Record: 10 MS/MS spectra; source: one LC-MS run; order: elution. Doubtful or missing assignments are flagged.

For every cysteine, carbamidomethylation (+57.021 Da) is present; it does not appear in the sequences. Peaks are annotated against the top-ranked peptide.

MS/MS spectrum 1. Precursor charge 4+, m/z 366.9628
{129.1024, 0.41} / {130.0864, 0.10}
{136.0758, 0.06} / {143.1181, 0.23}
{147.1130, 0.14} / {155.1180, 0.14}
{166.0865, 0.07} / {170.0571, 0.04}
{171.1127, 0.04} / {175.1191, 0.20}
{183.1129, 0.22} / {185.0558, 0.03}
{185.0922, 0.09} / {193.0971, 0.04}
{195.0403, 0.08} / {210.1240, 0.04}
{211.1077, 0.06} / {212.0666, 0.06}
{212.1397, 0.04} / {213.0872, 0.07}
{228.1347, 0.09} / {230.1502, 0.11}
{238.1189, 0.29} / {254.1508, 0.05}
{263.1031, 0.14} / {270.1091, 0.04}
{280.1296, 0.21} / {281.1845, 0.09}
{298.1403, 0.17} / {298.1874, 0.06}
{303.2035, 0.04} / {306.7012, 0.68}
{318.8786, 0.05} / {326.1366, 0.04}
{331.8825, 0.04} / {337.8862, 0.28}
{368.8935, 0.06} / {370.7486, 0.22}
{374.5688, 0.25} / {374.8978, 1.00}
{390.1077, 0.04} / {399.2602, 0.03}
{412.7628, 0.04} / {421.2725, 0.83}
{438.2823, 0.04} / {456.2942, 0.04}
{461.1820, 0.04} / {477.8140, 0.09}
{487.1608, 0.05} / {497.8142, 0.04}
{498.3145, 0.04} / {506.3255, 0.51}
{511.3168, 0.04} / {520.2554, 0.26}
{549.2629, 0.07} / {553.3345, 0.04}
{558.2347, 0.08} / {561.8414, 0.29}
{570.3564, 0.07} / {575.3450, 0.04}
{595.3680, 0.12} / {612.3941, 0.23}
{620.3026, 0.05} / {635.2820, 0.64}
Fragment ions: int. GI-CO = 143.12, int. GI = 171.11, y(1)+ = 175.12, int. N(-nh3)I-CO = 183.11, a(2)+ = 185.06, b(2)-H2O+ = 195.04, int. N(-nh3)I = 211.11, int. TK-H2O = 212.14, int. TK = 230.15, y(7)+++ = 281.18, a(3)+ = 298.14, y(5)-NH3++ = 298.19, y(5)++ = 306.70, y(8)+++ = 318.88, b(3)+ = 326.14, y(9)+++ = 337.89, y(6)++ = 370.75, y(7)-NH3++ = 412.76, y(7)++ = 421.27, int. PAIR = 438.28, y(8)++ = 477.81, y(9)-NH3++ = 497.81, y(4)-NH3+ = 498.31, y(9)++ = 506.33, y(10)-NH3++ = 561.84, y(10)++ = 570.36, y(5)-NH3+ = 595.37, y(5)+ = 612.39
Match: DN(-nh3)IQGITKPAIRR
Probability correct: 45%
Alternatives: DNIQ(-nh3)GITKPAIRR (30%)
Too few site-determining ions to place the modification firmly.

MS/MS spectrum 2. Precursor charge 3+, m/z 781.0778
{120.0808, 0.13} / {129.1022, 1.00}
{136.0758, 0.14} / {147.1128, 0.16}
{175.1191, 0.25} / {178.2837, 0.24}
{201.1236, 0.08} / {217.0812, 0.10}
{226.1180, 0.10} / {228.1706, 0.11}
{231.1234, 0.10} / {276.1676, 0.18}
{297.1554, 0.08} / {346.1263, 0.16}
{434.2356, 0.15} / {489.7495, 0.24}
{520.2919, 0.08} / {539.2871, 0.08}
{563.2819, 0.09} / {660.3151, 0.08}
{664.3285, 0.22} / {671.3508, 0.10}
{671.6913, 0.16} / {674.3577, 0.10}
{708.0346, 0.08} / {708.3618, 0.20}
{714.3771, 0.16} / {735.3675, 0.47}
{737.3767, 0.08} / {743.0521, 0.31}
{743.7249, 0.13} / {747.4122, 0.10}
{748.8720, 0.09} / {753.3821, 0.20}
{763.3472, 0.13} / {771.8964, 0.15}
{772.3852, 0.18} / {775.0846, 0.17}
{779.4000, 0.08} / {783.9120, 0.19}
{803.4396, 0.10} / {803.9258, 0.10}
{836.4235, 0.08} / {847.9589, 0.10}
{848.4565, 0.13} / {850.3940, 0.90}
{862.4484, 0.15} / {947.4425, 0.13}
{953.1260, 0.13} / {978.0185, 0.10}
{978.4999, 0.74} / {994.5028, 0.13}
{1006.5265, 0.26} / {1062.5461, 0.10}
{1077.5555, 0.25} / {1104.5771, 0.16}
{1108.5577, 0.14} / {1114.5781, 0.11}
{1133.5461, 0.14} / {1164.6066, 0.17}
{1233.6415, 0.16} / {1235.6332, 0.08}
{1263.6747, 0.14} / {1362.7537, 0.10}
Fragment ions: Imm-Y = 136.08, y(1)+ = 175.12, b(2)+ = 201.12, int. ES = 217.08, int. VK = 228.17, y(4)+ = 434.24, y(9)++ = 489.75, y(10)++ = 539.29, y(5)+ = 563.28, y(6)+ = 664.33, y(19)+++ = 671.35, y(19)+++ 13C = 671.69, y(7)+ = 735.37, y(21)+++ = 743.05, y(15)++ = 783.91, b(15)++ = 803.44, y(16)++ = 847.96, y(16)++ 13C = 848.46, y(8)+ = 850.39, y(18)++ = 978.02, y(9)+ = 978.50, b(9)+ = 994.50, y(19)++ = 1006.53, y(10)+ = 1077.56, b(11)+ = 1164.61, y(12)+ = 1233.64, b(12)+ = 1263.67, b(13)+ = 1362.75
Match: ISQGPYKGYIGVVKDATESTAR as its M+1 isotope
Probability correct: 99%
Formula: C103H166N28O34

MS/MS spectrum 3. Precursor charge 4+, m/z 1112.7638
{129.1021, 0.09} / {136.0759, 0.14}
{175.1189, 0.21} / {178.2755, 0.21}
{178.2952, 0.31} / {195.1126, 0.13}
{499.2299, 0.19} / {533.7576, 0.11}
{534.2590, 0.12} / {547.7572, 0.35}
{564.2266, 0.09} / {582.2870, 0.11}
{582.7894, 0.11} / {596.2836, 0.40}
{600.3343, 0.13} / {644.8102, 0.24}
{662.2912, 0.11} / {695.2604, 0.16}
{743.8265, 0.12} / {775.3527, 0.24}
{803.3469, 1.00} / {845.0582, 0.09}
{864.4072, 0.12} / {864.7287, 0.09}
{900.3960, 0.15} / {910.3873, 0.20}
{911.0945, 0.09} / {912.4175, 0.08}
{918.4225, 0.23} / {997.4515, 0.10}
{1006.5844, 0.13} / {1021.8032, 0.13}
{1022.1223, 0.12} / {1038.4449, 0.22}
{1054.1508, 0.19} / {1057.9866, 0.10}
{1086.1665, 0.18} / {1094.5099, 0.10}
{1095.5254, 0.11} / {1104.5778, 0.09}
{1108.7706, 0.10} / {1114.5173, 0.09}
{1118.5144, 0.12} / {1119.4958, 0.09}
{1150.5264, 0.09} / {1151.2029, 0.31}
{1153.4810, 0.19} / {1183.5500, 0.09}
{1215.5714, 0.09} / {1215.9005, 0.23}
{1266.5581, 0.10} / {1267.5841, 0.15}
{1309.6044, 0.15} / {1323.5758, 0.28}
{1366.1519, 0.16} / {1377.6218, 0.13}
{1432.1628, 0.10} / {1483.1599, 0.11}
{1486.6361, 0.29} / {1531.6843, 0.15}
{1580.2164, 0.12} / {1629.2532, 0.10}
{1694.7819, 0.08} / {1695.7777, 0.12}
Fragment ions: Imm-Y = 136.08, y(1)+ = 175.12, int. PP = 195.11, b(9)++ = 499.23, b(10)++ = 547.76, y(4)+ = 564.23, b(11)++ = 596.28, b(12)++ = 644.81, y(11)++ = 662.29, y(5)+ = 695.26, y(12)++ = 743.83, a(7)+ = 775.35, b(7)+ = 803.35, y(22)+++ = 845.06, b(8)+ = 900.40, y(7)+ = 910.39, b(26)+++ = 911.09, y(24)+++ = 918.42, b(9)+ = 997.45, y(8)+ = 1038.44, y(29)+++ = 1086.17, b(10)+ = 1094.51, y(19)++ = 1114.52, y(30)+++ = 1118.51, y(9)+ = 1153.48, y(33)+++ = 1215.57, y(33)+++ 13C = 1215.90, y(10)+ = 1266.56, b(25)++ = 1309.60, y(11)+ = 1323.58, b(26)++ = 1366.15, y(26)++ = 1483.16, y(12)+ = 1486.64, y(27)++ = 1531.68, y(28)++ = 1580.22, b(16)+ = 1694.78, b(16)+ 13C = 1695.78
Match: YGPQYGHPPPPPPPPDYGPHADSPVLMVYGLDQSKMNCDR as its M+1 isotope
Probability correct: 99%
Formula: C199H288N52O59S3

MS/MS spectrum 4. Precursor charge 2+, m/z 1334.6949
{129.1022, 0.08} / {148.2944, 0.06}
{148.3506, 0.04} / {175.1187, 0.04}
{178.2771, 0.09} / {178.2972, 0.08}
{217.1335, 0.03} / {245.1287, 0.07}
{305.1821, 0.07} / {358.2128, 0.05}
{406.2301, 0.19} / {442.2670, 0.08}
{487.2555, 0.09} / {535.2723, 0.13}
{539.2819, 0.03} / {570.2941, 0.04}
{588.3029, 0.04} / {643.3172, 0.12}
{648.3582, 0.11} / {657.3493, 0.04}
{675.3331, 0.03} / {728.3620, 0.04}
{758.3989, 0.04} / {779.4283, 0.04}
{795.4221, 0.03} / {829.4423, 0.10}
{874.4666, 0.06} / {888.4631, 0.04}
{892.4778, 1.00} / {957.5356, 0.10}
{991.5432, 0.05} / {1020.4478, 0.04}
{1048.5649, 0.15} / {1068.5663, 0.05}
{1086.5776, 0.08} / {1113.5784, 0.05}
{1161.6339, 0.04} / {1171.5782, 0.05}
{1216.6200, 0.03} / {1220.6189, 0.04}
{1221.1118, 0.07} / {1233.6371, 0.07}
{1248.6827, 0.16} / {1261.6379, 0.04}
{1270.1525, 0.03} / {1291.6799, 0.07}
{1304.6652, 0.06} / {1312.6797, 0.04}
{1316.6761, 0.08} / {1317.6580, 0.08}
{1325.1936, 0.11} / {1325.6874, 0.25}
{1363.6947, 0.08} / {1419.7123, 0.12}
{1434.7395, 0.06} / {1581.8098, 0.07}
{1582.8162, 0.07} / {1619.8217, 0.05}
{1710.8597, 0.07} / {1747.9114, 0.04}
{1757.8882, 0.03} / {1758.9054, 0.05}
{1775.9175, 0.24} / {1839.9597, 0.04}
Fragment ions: y(1)-H2O+ = 129.10, int. PF-CO = 217.13, int. PF = 245.13, y(3)+ = 305.18, int. PFL = 358.21, y(4)+ = 406.23, b(4)+ = 442.27, int. PFLE = 487.26, y(5)+ = 535.27, b(5)-NH3+ = 539.28, int. PFLET = 588.30, y(6)+ = 648.36, b(6)+ = 657.35, int. PFLETS = 675.33, b(7)+ = 758.40, y(7)+ = 795.42, b(8)+ = 829.44, y(8)-H2O+ = 874.47, b(17)++ = 888.46, y(8)+ = 892.48, b(9)+ = 957.54, y(9)+ = 991.54, y(10)+ = 1048.56, b(10)-H2O+ = 1068.57, b(10)+ = 1086.58, y(21)++ = 1113.58, y(11)+ = 1161.63, b(11)-NH3+ = 1216.62, y(23)++ = 1220.62, y(23)++ 13C = 1221.11, b(11)+ = 1233.64, y(12)+ = 1248.68, y(24)-NH3++ = 1261.64, y(24)++ = 1270.15, b(12)+ = 1304.67, prec-H2O++ = 1325.19, prec-NH3++ = 1325.69, y(13)+ = 1363.69, b(13)+ = 1419.71, y(14)+ = 1434.74, y(15)+ = 1581.81, y(15)+ 13C = 1582.82, b(15)+ = 1619.82, y(16)+ = 1710.86, a(17)+ = 1747.91, b(17)-H2O+ = 1757.89, b(17)-NH3+ = 1758.91, b(17)+ = 1775.92
Match: KVVDNTTAKEFADSLGVPFLETSAK as its M+1 isotope
Probability correct: 99%
Formula: C119H191N29O40

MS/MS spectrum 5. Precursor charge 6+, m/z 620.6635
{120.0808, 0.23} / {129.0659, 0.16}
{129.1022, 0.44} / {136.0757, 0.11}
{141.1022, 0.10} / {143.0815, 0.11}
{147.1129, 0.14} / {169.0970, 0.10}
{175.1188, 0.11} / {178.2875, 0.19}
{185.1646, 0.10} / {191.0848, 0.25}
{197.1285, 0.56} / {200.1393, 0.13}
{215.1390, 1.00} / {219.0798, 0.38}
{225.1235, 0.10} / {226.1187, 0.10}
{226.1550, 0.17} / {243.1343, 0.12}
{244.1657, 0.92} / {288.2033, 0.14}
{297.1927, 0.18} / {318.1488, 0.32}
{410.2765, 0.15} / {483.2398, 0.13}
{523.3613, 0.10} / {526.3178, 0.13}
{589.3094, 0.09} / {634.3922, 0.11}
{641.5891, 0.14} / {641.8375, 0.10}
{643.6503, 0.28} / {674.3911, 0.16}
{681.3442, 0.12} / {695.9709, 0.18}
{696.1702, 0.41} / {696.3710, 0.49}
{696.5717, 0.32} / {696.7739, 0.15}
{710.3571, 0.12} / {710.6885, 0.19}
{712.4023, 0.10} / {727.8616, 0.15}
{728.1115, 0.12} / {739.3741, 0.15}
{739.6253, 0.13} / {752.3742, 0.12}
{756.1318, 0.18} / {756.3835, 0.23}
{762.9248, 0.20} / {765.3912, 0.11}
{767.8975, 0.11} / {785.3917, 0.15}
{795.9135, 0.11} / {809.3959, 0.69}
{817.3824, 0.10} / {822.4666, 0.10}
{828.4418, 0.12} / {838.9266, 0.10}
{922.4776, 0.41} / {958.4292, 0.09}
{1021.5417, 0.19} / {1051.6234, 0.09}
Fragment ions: Imm-F = 120.08, y(1)-H2O+ = 129.10, y(1)+ = 147.11, a(2)+ = 215.14, b(2)-H2O+ = 225.12, y(2)-H2O+ = 226.16, b(2)+ = 243.13, y(2)+ = 244.17, int. PAK = 297.19, int. IPAK = 410.28, int. PAKII = 523.36, y(9)++ = 526.32, b(6)-H2O+ = 634.39, y(12)++ = 674.39, b(13)-H2O++ = 785.39, y(9)+ = 1051.62
Match: EIPAKIIFEDDRCLAFHDISPQAPTHFLVIPK as its M+1 isotope
Probability correct: 60%

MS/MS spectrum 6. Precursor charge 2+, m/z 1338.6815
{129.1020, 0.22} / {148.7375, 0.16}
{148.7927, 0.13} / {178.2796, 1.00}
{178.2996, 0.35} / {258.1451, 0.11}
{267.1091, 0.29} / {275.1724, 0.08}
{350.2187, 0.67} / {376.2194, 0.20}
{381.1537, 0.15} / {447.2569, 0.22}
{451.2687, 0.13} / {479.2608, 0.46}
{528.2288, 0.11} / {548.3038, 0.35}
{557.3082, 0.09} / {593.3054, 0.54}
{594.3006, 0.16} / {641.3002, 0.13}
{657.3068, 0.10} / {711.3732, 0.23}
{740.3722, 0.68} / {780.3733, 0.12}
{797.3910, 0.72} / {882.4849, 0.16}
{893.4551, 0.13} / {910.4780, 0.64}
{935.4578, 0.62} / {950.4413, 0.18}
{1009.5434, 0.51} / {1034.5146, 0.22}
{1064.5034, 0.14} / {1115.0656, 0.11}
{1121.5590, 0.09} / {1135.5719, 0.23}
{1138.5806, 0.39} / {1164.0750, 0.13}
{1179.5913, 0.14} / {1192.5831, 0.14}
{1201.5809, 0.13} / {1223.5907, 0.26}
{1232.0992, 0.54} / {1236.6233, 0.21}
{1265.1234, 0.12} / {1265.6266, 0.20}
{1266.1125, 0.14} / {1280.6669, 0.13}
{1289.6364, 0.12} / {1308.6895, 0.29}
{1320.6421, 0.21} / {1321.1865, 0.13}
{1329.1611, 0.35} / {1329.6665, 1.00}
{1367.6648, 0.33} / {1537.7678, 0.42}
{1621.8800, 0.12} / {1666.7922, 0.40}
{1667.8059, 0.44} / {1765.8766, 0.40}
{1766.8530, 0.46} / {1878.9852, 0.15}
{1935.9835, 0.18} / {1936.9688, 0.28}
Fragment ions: y(1)-H2O+ = 129.10, y(2)-NH3+ = 258.15, int. HE = 267.11, y(2)+ = 275.17, b(3)+ = 350.22, y(3)+ = 376.22, int. HEN = 381.15, y(4)+ = 447.26, a(4)+ = 451.27, b(4)+ = 479.26, y(5)+ = 548.30, b(5)+ = 593.31, y(6)+ = 711.37, b(6)+ = 740.37, b(7)-NH3+ = 780.37, b(7)+ = 797.39, a(8)+ = 882.48, b(8)-NH3+ = 893.46, b(8)+ = 910.48, y(8)+ = 935.46, b(9)+ = 1009.54, y(9)+ = 1034.51, b(20)++ = 1115.07, b(10)-NH3+ = 1121.56, y(10)+ = 1135.57, b(10)+ = 1138.58, b(22)-NH3++ = 1192.58, y(22)-NH3++ = 1223.59, y(22)++ = 1232.10, y(11)+ = 1236.62, b(23)++ = 1265.12, b(23)++ 13C = 1265.63, b(12)+ = 1308.69, prec-H2O++ = 1329.16, prec-NH3++ = 1329.67, y(12)+ = 1367.66, y(14)+ = 1537.77, y(15)+ = 1666.79, y(15)+ 13C = 1667.81, y(16)+ = 1765.88, y(17)+ = 1878.99, y(18)+ = 1935.98
Match: VIHENFGIVEGLMTTVHSYTATQK as its M+1 isotope
Probability correct: 99%
Formula: C119H187N31O37S

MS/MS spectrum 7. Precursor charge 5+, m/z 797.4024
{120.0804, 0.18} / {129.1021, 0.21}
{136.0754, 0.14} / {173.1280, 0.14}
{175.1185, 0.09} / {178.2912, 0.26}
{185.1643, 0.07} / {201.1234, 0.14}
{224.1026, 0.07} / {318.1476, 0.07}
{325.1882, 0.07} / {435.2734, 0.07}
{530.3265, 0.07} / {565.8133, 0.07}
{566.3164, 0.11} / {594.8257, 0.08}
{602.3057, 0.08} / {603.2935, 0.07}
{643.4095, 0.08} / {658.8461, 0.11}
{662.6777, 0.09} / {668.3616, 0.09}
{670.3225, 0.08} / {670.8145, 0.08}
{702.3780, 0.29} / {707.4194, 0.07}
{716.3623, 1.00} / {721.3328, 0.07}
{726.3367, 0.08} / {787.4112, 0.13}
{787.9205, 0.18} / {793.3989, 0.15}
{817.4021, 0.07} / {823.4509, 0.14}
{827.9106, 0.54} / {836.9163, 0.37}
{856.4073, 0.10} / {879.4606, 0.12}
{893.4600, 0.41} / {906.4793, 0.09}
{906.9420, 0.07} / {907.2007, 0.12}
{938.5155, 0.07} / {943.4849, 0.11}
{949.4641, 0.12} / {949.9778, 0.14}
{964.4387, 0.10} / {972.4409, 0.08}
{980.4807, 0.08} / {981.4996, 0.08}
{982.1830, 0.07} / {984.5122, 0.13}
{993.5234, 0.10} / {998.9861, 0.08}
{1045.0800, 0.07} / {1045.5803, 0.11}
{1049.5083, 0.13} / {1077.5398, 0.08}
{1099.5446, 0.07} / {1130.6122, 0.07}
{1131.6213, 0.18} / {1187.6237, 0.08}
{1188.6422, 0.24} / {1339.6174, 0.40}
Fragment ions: Imm-F = 120.08, y(1)-H2O+ = 129.10, Imm-Y = 136.08, int. SI-CO = 173.13, int. SI = 201.12, int. SVM = 318.15, b(10)++ = 602.31, b(11)++ = 658.85, b(18)+++ = 662.68, y(11)++ = 670.32, y(6)+ = 702.38, b(12)++ = 716.36, b(14)++ = 793.40, y(7)+ = 817.40, b(15)-H2O++ = 827.91, b(15)++ = 836.92, y(14)++ = 856.41, b(16)++ = 893.46, y(16)++ = 949.46, y(8)+ = 980.48, b(18)-H2O++ = 984.51, b(18)++ = 993.52, y(17)++ = 998.99, y(18)++ = 1049.51, y(11)+ = 1339.62
Match: RYCVRPNSGIIDPGSIVTVSVMLQPFDYDPNEKSK as its M+1 isotope
Probability correct: 90%
Formula: C175H277N47O55S2

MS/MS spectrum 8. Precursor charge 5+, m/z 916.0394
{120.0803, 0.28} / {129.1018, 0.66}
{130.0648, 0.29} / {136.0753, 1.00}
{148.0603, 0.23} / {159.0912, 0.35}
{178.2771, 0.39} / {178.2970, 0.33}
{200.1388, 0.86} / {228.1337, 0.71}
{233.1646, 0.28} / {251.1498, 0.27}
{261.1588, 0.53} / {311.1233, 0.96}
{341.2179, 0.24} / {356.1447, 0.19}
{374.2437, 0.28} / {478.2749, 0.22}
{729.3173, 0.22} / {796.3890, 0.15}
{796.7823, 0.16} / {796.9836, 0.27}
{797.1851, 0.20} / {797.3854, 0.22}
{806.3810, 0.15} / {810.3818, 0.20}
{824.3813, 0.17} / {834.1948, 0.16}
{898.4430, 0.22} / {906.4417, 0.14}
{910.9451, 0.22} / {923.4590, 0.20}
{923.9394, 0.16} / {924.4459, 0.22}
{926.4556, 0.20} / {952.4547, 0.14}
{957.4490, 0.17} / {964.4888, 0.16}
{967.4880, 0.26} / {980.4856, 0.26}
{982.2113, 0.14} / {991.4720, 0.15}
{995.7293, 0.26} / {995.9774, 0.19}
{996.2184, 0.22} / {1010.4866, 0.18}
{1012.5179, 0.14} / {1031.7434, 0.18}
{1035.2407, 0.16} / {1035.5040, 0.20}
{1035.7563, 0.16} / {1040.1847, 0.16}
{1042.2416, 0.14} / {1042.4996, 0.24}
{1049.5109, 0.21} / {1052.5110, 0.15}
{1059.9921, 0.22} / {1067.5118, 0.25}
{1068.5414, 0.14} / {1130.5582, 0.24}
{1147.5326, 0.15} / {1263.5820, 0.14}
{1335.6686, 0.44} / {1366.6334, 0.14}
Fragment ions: Imm-F = 120.08, Imm-Y = 136.08, y(1)+ = 148.06, Imm-W = 159.09, a(2)+ = 200.14, b(2)+ = 228.13, y(2)+ = 311.12, b(3)+ = 341.22, int. PEE = 356.14, b(4)+ = 478.27, y(11)++ = 729.32, a(8)+ = 796.39, b(8)-H2O+ = 806.38, y(19)+++ = 810.38, b(8)+ = 824.38, b(9)-NH3+ = 906.44, b(9)+ = 923.46, b(17)++ = 923.94, b(17)++ 13C = 924.45, b(18)++ = 980.49, b(10)+ = 1052.51
Match: NIIHGSDSVESAEKEIHLWFKPEELIDYKSCAHDWVYE as its M+2 isotope
Probability correct: 90%
Formula: C207H301N51O65S

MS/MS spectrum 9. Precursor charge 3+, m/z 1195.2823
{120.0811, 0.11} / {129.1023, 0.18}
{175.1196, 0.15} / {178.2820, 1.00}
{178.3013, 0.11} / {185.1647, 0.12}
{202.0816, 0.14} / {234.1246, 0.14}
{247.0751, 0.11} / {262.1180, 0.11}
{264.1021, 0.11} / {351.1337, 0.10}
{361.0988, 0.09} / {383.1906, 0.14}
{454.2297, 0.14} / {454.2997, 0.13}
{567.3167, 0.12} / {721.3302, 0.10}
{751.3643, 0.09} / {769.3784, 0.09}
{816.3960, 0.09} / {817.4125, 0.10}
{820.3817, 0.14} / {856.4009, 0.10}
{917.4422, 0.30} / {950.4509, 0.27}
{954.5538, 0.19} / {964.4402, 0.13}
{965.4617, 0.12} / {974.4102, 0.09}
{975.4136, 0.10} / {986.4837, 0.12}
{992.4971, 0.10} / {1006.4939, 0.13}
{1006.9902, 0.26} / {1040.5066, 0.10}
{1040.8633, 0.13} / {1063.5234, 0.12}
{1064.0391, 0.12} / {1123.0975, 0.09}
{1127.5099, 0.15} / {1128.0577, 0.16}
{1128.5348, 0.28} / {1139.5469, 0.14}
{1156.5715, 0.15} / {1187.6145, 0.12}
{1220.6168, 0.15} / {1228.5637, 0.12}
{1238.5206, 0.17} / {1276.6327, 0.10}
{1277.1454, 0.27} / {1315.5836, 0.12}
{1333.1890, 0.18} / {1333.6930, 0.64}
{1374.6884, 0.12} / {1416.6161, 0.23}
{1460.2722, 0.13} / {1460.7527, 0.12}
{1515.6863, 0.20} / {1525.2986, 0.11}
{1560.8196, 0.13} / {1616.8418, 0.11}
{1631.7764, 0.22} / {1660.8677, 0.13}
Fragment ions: y(2)-NH3+ = 247.08, y(2)+ = 264.10, y(3)+ = 351.13, b(14)++ = 721.33, b(7)+ = 816.40, y(8)+ = 820.38, y(9)+ = 917.44, b(20)++ = 1006.49, b(20)++ 13C = 1006.99, b(10)+ = 1139.55, b(25)++ = 1276.63, b(25)++ 13C = 1277.15, b(26)++ = 1333.19, b(26)++ 13C = 1333.69, y(28)-H2O++ = 1374.69, y(33)-H2O++ = 1660.87
Match: WGTEDKVSHVSTGGGASLELLEGKILPGVEALSNM as its M+2 isotope
Probability correct: 90%
Formula: C156H253N41O53S

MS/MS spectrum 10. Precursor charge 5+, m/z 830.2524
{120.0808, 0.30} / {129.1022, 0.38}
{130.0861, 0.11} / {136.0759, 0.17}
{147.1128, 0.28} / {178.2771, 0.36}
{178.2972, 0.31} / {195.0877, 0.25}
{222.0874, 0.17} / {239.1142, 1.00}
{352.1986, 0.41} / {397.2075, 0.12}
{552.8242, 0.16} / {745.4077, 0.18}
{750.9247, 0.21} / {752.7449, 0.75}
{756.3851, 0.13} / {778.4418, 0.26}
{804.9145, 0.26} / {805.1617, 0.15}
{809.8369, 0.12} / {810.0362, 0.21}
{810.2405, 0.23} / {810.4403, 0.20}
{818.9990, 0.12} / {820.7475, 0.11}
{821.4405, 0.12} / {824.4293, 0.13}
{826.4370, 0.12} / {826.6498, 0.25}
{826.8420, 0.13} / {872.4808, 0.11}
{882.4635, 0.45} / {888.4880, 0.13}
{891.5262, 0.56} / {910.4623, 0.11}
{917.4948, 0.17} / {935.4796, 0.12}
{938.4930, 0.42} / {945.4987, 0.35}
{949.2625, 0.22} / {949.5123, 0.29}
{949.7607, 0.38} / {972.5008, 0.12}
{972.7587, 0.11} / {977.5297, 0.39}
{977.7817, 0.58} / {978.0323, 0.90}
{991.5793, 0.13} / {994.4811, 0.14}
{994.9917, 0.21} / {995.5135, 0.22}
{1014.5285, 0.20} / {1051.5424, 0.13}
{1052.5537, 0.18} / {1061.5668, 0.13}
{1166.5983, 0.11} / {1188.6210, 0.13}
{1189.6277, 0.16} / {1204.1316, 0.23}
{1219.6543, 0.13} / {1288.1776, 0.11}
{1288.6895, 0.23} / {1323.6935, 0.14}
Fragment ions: Imm-F = 120.08, y(1)-H2O+ = 129.10, y(1)-NH3+ = 130.09, y(1)+ = 147.11, b(2)+ = 239.11, b(3)+ = 352.20, int. LDPA = 397.21, y(9)++ = 552.82, y(13)++ = 750.92, y(19)+++ = 752.74, y(6)+ = 778.44, prec-NH3^5 = 826.44, b(23)+++ = 882.46, y(7)+ = 891.53, b(25)+++ = 938.49, b(17)++ = 945.50, b(27)+++ = 1014.53, b(28)+++ = 1052.55, y(10)+ = 1219.65
Match: THLEDSLSLGRPLLIEDIREELDPALDNVLEKNFIK as its M+2 isotope
Probability correct: 90%
Formula: C184H302N48O60

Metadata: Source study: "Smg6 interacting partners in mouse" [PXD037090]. Taxon: Mus musculus. Recorded for this sample: material: chromatoid body from testis; genotype: control (Smg6 floxed, Ngn3-Cre negative); extract: DDX4 immunoprecipitation (chromatoid body isolation). Enzymatic digestion was performed using trypsin. Fragmentation was carried out by HCD, with LTQ Orbitrap Elite as the instrument.